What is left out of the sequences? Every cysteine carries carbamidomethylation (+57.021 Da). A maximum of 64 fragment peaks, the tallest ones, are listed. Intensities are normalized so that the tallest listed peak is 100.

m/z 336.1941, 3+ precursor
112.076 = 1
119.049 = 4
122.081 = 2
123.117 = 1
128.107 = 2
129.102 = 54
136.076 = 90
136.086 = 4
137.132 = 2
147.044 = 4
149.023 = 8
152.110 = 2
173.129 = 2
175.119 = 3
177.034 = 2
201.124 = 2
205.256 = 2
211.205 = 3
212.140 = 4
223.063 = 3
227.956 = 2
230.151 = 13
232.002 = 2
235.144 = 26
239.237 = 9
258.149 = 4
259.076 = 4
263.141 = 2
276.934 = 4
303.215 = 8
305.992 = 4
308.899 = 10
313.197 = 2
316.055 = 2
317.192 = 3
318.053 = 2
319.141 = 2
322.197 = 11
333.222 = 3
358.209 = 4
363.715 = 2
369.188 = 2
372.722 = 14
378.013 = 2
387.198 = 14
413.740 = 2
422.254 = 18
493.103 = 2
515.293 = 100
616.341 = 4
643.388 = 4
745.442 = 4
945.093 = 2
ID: YVTKPDRK
Probability correct: 99%
Elemental formula: C45H75N13O13
Monoisotopic mass: 1005.5607 Da
Cleavages seen: 5 of 7
Protein: H2.0-like homeobox protein (HLX, Q14774)
Residues: 300-307
Organism: Homo sapiens
Precursor neutral mass: 1005.560 Da
Peak identities: 129.102: y1-H2O+, 136.076: imm. Y, 152.110: y2++, 173.129: VT-CO internal, 201.124: VT internal, 212.140: TK-H2O internal, 230.151: TK internal, 235.144: a2+, 258.149: y4++, 263.141: b2+, 303.215: y2+, 313.197: y5-H2O++, 322.197: y5++, 363.715: y6-H2O++, 369.188: PDR internal, 372.722: y6++, 413.740: y7-NH3++, 422.254: y7++, 515.293: y4+, 643.388: y5+

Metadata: The analysed material came from Homo sapiens. Digestion protease: trypsin. Method used for fragmentation: HCD.